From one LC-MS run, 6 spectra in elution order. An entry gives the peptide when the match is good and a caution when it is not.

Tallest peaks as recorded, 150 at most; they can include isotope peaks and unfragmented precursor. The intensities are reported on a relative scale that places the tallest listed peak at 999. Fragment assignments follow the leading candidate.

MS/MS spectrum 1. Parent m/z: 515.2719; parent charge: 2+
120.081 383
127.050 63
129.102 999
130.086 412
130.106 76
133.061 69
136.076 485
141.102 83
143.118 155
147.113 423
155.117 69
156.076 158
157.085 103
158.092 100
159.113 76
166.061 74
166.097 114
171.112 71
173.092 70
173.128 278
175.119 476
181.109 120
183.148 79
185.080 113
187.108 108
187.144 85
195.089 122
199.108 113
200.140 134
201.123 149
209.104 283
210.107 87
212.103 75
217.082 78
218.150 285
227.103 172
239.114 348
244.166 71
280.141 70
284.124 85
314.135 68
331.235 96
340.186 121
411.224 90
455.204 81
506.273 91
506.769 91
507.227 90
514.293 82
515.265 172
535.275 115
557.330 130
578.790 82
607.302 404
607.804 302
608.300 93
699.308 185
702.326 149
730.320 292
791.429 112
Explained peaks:
* 147.113 = y1
* 218.150 = y2
* 331.235 = y3
* 557.330 = y5
* 791.429 = y7
* 239.114 = b2
* 699.308 = b6
* 129.102 = y1-H2O
* 130.086 = y1-NH3
* 200.140 = y2-H2O
* 201.123 = y2-NH3
* 455.204 = b4-H2O
* 314.135 = int. SPE
* 340.186 = int. PEI
* 411.224 = int. PEIA
* 120.081 = imm(F)
* 130.106 = y1-H2O M+1
Peptide call: HTFSPEIAK
Chance of being right: 0.99
Error: +0.1 ppm

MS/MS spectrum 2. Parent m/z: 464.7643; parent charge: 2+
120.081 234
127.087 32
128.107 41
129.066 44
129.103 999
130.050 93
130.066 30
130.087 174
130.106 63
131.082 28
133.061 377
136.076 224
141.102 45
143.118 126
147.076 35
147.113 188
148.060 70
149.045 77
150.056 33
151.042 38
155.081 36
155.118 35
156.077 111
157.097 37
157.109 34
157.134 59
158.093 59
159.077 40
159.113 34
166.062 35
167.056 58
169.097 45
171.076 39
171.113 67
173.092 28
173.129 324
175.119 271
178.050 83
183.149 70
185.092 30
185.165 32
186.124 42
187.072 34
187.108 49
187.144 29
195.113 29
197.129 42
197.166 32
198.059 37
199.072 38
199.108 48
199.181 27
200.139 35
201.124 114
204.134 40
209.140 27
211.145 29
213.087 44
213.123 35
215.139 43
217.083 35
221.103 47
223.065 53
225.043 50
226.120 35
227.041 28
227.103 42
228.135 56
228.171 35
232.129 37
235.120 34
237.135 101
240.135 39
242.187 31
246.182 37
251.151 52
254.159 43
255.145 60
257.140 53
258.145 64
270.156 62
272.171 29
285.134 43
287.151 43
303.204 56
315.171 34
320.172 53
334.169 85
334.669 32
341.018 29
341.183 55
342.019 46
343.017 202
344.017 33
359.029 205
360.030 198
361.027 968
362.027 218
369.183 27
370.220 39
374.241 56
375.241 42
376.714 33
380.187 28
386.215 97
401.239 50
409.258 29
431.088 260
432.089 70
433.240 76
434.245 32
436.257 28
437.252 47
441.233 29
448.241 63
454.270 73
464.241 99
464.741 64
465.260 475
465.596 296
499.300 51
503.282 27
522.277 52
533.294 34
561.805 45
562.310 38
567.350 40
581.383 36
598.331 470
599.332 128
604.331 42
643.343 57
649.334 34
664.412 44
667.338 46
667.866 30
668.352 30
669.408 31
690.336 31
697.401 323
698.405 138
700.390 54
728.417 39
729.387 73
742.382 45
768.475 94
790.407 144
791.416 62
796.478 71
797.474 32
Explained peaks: no ion series assigned
Peptide call: no reliable match

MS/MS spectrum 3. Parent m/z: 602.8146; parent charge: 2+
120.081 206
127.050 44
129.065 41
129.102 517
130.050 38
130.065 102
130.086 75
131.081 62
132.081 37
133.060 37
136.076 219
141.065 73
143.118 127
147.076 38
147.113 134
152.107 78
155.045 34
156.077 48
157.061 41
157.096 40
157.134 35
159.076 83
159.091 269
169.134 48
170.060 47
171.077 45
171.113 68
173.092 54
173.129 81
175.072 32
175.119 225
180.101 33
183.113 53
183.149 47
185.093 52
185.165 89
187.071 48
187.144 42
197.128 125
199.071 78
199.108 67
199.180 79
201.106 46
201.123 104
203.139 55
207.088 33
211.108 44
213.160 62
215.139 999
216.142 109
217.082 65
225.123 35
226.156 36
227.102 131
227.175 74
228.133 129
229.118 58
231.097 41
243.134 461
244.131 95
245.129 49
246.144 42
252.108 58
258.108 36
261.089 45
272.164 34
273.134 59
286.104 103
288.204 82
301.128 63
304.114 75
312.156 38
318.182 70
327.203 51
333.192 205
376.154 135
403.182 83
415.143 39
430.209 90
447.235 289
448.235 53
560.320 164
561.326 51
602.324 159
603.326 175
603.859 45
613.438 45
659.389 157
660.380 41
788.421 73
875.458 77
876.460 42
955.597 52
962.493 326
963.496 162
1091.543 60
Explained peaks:
* 147.113 = y1
* 333.192 = y2
* 447.235 = y3
* 560.320 = y4
* 659.389 = y5
* 788.421 = y6
* 875.458 = y7
* 962.493 = y8
* 1091.543 = y9
* 243.134 = b2
* 129.102 = y1-H2O
* 130.086 = y1-NH3
* 430.209 = y3-NH3
* 225.123 = b2-H2O
* 312.156 = b3-H2O
* 215.139 = a2
* 286.104 = int. ESS-H2O
* 304.114 = int. ESS
* 327.203 = int. VIN
* 403.182 = int. SSEV
* 159.091 = imm(W)
* 216.142 = a2 M+1
* 448.235 = y3 M+1
* 561.326 = y4 M+1
* 876.460 = y7 M+1
* 963.496 = y8 M+1
Peptide call: LESSEVINWK
Chance of being right: 0.99
Error: +0.9 ppm

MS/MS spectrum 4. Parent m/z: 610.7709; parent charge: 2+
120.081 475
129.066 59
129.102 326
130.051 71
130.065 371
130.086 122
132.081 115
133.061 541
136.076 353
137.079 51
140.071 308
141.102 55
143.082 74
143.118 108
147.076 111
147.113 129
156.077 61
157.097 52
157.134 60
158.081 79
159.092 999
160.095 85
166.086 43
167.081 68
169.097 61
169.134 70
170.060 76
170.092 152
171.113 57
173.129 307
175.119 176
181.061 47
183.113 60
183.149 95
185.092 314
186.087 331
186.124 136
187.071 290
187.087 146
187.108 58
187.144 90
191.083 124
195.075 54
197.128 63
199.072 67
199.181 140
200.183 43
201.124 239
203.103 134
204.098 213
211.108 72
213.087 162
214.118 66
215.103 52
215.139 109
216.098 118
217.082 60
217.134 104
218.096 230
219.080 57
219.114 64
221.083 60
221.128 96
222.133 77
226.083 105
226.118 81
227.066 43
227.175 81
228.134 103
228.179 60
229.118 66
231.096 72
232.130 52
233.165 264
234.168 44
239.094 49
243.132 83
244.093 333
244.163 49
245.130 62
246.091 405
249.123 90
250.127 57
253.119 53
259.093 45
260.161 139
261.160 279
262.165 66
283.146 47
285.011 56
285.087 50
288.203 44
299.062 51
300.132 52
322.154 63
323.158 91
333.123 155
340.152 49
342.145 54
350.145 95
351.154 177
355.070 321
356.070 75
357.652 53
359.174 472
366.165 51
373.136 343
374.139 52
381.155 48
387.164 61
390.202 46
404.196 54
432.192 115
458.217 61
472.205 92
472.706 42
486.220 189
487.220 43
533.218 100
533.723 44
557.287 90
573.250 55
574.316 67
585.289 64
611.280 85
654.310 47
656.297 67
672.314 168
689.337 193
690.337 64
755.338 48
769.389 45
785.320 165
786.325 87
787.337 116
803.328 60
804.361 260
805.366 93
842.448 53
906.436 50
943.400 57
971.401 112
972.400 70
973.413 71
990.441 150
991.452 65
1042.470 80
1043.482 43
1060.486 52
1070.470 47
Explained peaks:
* 133.061 = y1
* 232.130 = y2
* 574.316 = y4
* 689.337 = y5
* 804.361 = y6
* 990.441 = y7
* 231.096 = b2
* 803.328 = b6
* 214.118 = y2-H2O
* 215.103 = y2-NH3
* 557.287 = y4-NH3
* 672.314 = y5-NH3
* 787.337 = y6-NH3
* 973.413 = y7-NH3
* 213.087 = b2-H2O
* 785.320 = b6-H2O
* 971.401 = b7-H2O
* 1070.470 = b8-H2O
* 203.103 = a2
* 387.164 = int. DDR
* 458.217 = int. DRW
* 159.092 = imm(W)
* 160.095 = imm(W) M+1
* 690.337 = y5 M+1
* 786.325 = b6-H2O M+1
* 805.366 = y6 M+1
* 972.400 = b7-H2O M+1
* 991.452 = y7 M+1
Peptide call: ETWDDRWVN
Chance of being right: 0.99
Error: +1.2 ppm

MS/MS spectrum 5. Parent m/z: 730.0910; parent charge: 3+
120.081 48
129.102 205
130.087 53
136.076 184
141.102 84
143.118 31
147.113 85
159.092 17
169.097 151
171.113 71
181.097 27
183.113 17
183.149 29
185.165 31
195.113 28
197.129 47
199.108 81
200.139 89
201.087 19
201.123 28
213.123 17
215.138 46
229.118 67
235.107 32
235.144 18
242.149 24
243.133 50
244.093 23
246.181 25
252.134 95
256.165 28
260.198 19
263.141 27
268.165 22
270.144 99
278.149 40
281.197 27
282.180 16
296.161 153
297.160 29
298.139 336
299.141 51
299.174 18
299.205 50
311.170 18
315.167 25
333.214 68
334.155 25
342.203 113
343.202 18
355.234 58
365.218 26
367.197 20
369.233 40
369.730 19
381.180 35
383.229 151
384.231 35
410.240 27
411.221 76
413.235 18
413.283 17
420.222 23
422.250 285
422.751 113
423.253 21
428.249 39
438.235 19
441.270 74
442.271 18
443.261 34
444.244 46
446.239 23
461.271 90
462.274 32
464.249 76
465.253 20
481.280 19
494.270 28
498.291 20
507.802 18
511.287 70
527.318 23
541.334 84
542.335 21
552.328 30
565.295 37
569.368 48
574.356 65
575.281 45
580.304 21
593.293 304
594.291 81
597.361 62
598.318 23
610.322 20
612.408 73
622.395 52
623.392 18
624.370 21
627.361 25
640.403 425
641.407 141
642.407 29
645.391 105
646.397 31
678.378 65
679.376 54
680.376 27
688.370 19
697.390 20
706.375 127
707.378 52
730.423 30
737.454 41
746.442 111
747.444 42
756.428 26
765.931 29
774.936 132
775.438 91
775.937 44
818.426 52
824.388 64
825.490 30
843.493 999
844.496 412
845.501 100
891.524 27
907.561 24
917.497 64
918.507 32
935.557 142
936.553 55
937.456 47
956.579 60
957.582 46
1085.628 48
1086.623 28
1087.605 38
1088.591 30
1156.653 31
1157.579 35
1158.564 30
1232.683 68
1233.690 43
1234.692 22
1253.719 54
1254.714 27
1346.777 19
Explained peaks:
* 147.113 = y1
* 246.181 = y2
* 333.214 = y3
* 461.271 = y4
* 574.356 = y5
* 645.391 = y6
* 746.442 = y7
* 843.493 = y8
* 422.250 = y8++
* 956.579 = y9
* 1085.628 = y10
* 1156.653 = y11
* 1253.719 = y12
* 627.361 = y12++
* 774.936 = y15++
* 200.139 = b2
* 299.205 = b3
* 428.249 = b4
* 541.334 = b5
* 640.403 = b6
* 737.454 = b7
* 369.233 = b7++
* 935.557 = b9
* 552.328 = b11++
* 1232.683 = b12
* 129.102 = y1-H2O
* 130.087 = y1-NH3
* 443.261 = y4-H2O
* 444.244 = y4-NH3
* 825.490 = y8-H2O
* 765.931 = y15-H2O++
* 183.113 = b2-NH3
* 281.197 = b3-H2O
* 282.180 = b3-NH3
* 141.102 = b3-H2O++
* 410.240 = b4-H2O
* 411.221 = b4-NH3
* 622.395 = b6-H2O
* 507.802 = b10-H2O++
* 612.408 = a6
* 907.561 = a9
* 169.097 = int. PA
* 171.113 = int. PT-CO
* 181.097 = int. PT-H2O
* 195.113 = int. PP
* 197.129 = int. VP
* 199.108 = int. PT
* 201.087 = int. AE
* 201.123 = int. VE-CO
* 215.138 = int. EL-CO
* 229.118 = int. VE
* 242.149 = int. IQ
* 243.133 = int. EL
* 252.134 = int. TPA-H2O
* 270.144 = int. TPA
* 278.149 = int. PPT-H2O
* 296.161 = int. PPT
* 298.139 = int. PAE
* 315.167 = int. QSV
* 342.203 = int. VEL
* 367.197 = int. PTPA
* 383.229 = int. IPTA
* 441.270 = int. VELV
* 464.249 = int. PPTPA
* 511.287 = int. PTAIQ
* 593.293 = int. PPTPAE
* 598.318 = int. PTAIQS
* 299.141 = int. PAE M+1
* 343.202 = int. VEL M+1
* 369.730 = b7++ M+1
* 384.231 = int. IPTA M+1
* 422.751 = y8++ M+1
* 423.253 = y8++ M+2
* 442.271 = int. VELV M+1
* 462.274 = y4 M+1
* 465.253 = int. PPTPA M+1
* 542.335 = b5 M+1
* 594.291 = int. PPTPAE M+1
* 641.407 = b6 M+1
* 642.407 = b6 M+2
* 646.397 = y6 M+1
* 747.444 = y7 M+1
* 775.438 = y15++ M+1
* 775.937 = y15++ M+2
* 844.496 = y8 M+1
* 845.501 = y8 M+2
* 936.553 = b9 M+1
* 957.582 = y9 M+1
* 1086.623 = y10 M+1
* 1233.690 = b12 M+1
* 1234.692 = b12 M+2
* 1254.714 = y12 M+1
Peptide call: AKVELVPPTPAEIPTAIQSVK
Chance of being right: 0.99
Error: -0.1 ppm

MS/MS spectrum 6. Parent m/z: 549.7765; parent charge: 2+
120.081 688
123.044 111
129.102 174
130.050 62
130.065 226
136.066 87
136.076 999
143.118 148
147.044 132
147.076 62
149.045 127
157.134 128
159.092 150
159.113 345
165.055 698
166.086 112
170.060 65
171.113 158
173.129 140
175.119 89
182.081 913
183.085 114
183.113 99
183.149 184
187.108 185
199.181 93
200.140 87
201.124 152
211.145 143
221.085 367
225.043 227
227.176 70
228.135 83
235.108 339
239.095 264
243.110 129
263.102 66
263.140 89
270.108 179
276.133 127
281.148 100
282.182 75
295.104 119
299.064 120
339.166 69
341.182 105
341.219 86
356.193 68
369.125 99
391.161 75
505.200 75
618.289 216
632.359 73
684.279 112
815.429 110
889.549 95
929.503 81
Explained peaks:
* 182.081 = y1
* 281.148 = y2
* 263.102 = b2
* 391.161 = b3
* 505.200 = b4
* 618.289 = b5
* 263.140 = y2-H2O
* 235.108 = a2
* 341.219 = int. NLL
* 356.193 = int. QNL
* 120.081 = imm(F)
* 136.076 = imm(Y)
* 183.085 = y1 M+1
Peptide call: DFQNLLSVY
Chance of being right: 0.99
Error: -0.8 ppm

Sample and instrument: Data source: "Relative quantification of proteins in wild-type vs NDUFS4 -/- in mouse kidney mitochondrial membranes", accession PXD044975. The sample material stems from Mus musculus. Conditions of this sample: material: kidney mitochondrial membranes; genotype: Ndufs4 knockout (-/-); health: Leigh syndrome model; time: age 4-5 weeks. Proteolytic enzyme: trypsin. Tandem mass spectra were obtained on Q Exactive HF by means of HCD fragmentation.